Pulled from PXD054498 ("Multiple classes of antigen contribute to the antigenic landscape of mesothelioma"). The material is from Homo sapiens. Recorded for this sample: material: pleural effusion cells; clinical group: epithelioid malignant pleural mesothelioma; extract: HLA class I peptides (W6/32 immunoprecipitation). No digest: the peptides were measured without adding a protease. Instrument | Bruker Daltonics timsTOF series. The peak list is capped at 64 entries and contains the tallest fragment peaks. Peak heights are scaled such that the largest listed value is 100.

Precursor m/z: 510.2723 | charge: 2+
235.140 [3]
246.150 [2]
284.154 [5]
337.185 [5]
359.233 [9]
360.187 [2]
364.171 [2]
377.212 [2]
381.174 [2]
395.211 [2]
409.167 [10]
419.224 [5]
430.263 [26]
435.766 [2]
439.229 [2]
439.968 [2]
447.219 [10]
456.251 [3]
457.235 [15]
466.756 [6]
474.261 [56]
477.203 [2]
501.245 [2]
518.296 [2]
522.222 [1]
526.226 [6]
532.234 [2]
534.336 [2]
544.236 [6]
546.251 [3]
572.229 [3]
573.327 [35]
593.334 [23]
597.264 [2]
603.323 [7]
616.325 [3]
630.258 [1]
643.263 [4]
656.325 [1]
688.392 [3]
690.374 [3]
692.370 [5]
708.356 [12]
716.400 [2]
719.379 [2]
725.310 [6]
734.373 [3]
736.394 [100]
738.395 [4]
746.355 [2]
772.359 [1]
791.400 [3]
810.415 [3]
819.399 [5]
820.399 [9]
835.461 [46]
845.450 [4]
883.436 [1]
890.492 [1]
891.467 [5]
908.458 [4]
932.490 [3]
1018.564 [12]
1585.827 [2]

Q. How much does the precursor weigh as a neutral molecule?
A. Taking the proton mass 1.00728 off the m/z and then multiplying by 2 gives 1018.530 Da.

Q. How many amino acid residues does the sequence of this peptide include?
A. Residues: 9.

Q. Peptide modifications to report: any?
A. No.

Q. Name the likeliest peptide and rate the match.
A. SPVYVPTTR
How sure: very high, 99%

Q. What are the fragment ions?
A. 284.154 is b3; 360.187 is y3-NH3; 377.212 is y3; 419.224 is a4; 447.219 is b4; 456.251 is y4-H2O; 457.235 is y4-NH3; 466.756 is y8++; 474.261 is y4; 573.327 is y5; 719.379 is y6-NH3; 736.394 is y6; 835.461 is y7; 845.450 is b8; 932.490 is y8

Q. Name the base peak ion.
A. m/z 736.394, ion y6, the last 6 residues (YVPTTR), charge 1+.

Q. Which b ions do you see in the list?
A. b3, b4 and b8.